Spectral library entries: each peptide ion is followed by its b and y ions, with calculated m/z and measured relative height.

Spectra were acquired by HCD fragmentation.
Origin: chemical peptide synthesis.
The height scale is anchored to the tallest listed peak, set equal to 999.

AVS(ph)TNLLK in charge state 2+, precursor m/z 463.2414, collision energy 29
147.11|490 = y1
171.11|569 = b2
260.20|290 = y2
338.11|50 = b3
373.28|150 = y3
427.72|180 = y7²⁺
487.32|170 = y4
553.20|50 = b5
588.37|370 = y5
666.29|40 = b6
755.37|999 = y6

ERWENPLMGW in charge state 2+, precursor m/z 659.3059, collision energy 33
205.10|639 = y1
262.12|819 = y2
286.15|30 = b2
358.16|80 = b5²⁺
393.16|130 = y3
406.69|200 = b6²⁺
557.26|20 = b9²⁺
601.27|170 = b4
603.30|120 = y5
715.32|999 = b5
812.37|40 = b6
925.45|699 = b7
1056.49|659 = b8
1113.51|330 = b9

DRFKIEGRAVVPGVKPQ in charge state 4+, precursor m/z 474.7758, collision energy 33
147.08|70 = y1
244.13|619 = y2
272.14|50 = b2
274.15|10 = b4²⁺
313.19|999 = y6²⁺
330.70|80 = b5²⁺
334.85|20 = b8³⁺
358.53|80 = b9³⁺
372.22|140 = y3
391.56|310 = b10³⁺
395.22|10 = b6²⁺
419.20|30 = b3
424.58|140 = b11³⁺
471.29|50 = y4
475.94|20 = b13³⁺
501.78|40 = b8²⁺
528.31|270 = y5
537.30|110 = b9²⁺
547.30|110 = b4
554.34|20 = y11²⁺
586.83|679 = b10²⁺
618.86|50 = y12²⁺
625.37|340 = y6
636.36|460 = b11²⁺
713.40|80 = b13²⁺
762.94|30 = b14²⁺
789.43|10 = b6

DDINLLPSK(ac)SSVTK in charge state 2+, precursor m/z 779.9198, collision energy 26
231.06|20 = b2
248.16|10 = y2
344.15|50 = b3
434.26|10 = y4
438.25|20 = y8²⁺
458.19|140 = b4
494.79|10 = y9²⁺
521.29|20 = y5
571.27|270 = b5
684.36|80 = b6
691.40|10 = y6
778.43|20 = y7
875.48|999 = y8
988.57|270 = y9
1101.65|60 = y10
1215.69|60 = y11

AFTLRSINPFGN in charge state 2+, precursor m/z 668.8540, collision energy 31
133.06|120 = y1
190.08|140 = y2
219.11|60 = b2
320.16|50 = b3
337.15|60 = y3
434.20|460 = y4
452.26|90 = b8²⁺
500.78|110 = b9²⁺
548.25|70 = y5
574.32|20 = b10²⁺
589.35|60 = b5
602.83|40 = b11²⁺
676.38|30 = b6
789.46|170 = b7
903.50|999 = b8
1017.55|30 = y9
1118.60|70 = y10
1147.63|160 = b10
1204.65|90 = b11

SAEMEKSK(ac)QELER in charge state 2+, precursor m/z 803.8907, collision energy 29
159.08|180 = b2
175.12|130 = y1
288.12|480 = b3
304.16|70 = y2
417.25|120 = y3
419.16|150 = b4
530.29|290 = y8²⁺
546.29|120 = y4
548.20|140 = b5
594.81|120 = y9²⁺
660.33|500 = y10²⁺
674.35|170 = y5
676.30|40 = b6
724.86|420 = y11²⁺
760.37|120 = y12²⁺
763.33|70 = b7
844.45|200 = y6
931.48|999 = y7
933.43|30 = b8
1059.58|509 = y8
1061.49|30 = b9
1188.62|370 = y9
1190.54|80 = b10
1319.66|140 = y10
1432.66|40 = b12
1448.70|30 = y11

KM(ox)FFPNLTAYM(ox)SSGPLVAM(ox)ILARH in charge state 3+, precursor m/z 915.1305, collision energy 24
156.08|182 = y1
570.27|91 = b4
827.46|91 = y7
894.45|999 = b7
1087.56|182 = y20²⁺

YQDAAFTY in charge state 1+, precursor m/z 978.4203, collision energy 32
182.08|30 = y1
283.13|150 = y2
292.13|599 = b2
407.16|999 = b3
430.20|30 = y3
478.19|330 = b4
549.23|160 = b5
696.30|30 = b6
797.35|20 = b7

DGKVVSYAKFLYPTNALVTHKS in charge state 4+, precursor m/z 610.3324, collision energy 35
106.05|140 = y1
173.06|20 = b2
186.11|20 = y3²⁺
234.14|480 = y2
236.63|50 = y4²⁺
286.16|140 = y5²⁺
301.15|310 = b3
342.71|170 = y6²⁺
371.20|599 = y3
378.22|110 = y7²⁺
400.22|739 = b4
435.25|100 = y8²⁺
472.25|809 = y4
474.76|20 = b9²⁺
490.27|20 = b13³⁺
499.29|569 = b5
523.95|40 = b14³⁺
534.30|380 = y10²⁺
540.30|10 = y14³⁺
548.30|170 = b10²⁺
561.96|30 = b15³⁺
571.32|999 = y5
585.64|90 = b16³⁺
586.32|240 = b6
604.84|370 = b11²⁺
615.83|180 = y11²⁺
618.34|40 = y16³⁺
647.35|20 = y17³⁺
672.37|320 = y12²⁺
680.37|30 = y18³⁺
684.40|460 = y6
686.37|490 = b12²⁺
734.90|20 = b13²⁺
745.90|20 = y13²⁺
749.38|170 = b7
755.44|230 = y7
785.42|90 = b14²⁺
820.42|180 = b8
842.44|80 = b15²⁺
845.47|20 = y15²⁺
869.48|290 = y8
877.96|70 = b16²⁺
948.51|50 = b9
970.53|90 = y9
1067.58|110 = y10
1069.59|20 = y19²⁺
1095.58|20 = b10
1208.67|40 = b11

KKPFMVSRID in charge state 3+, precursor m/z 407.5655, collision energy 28
129.10|50 = b2²⁺
134.04|30 = y1
247.13|10 = y2
257.20|30 = b2
295.17|80 = y5²⁺
316.68|30 = b5²⁺
360.69|20 = y6²⁺
366.22|20 = b6²⁺
403.23|50 = y3
482.75|30 = y8²⁺
487.78|10 = b8²⁺
490.26|999 = y4
501.32|40 = b4
546.80|60 = y9²⁺
589.33|719 = y5
632.36|80 = b5
720.37|100 = y6

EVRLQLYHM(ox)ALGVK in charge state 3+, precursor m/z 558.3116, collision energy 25
147.11|845 = y1
303.20|154 = y3
313.68|154 = b5²⁺
370.23|230 = b6²⁺
386.21|461 = y7²⁺
467.74|154 = y8²⁺
487.32|154 = y5
520.29|461 = b8²⁺
588.32|154 = y10²⁺
593.81|384 = b9²⁺
626.36|230 = b5
629.32|307 = b10²⁺
634.36|461 = y6
685.87|307 = b11²⁺
714.38|999 = b12²⁺
739.45|615 = b6
763.91|768 = b13²⁺
771.42|538 = y7
902.51|615 = b7
934.48|154 = y8

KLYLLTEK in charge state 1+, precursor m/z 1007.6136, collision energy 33
147.11|270 = y1
242.19|120 = b2
276.16|220 = y2
377.20|659 = y3
405.25|410 = b3
490.29|480 = y4
518.33|849 = b4
631.42|999 = b5
732.47|490 = b6
766.43|549 = y6
861.51|559 = b7
879.52|400 = y7

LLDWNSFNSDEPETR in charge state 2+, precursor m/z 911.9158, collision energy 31
175.12|100 = y1
227.18|250 = b2
276.17|280 = y2
342.20|599 = b3
405.21|30 = y3
502.26|999 = y4
528.28|90 = b4
631.30|500 = y5
642.32|90 = b5
729.36|70 = b6
741.32|50 = y12²⁺
746.33|220 = y6
833.36|410 = y7
876.43|20 = b7
947.41|699 = y8
1094.47|549 = y9
1181.51|769 = y10
1295.55|629 = y11
1481.63|110 = y12
1596.66|170 = y13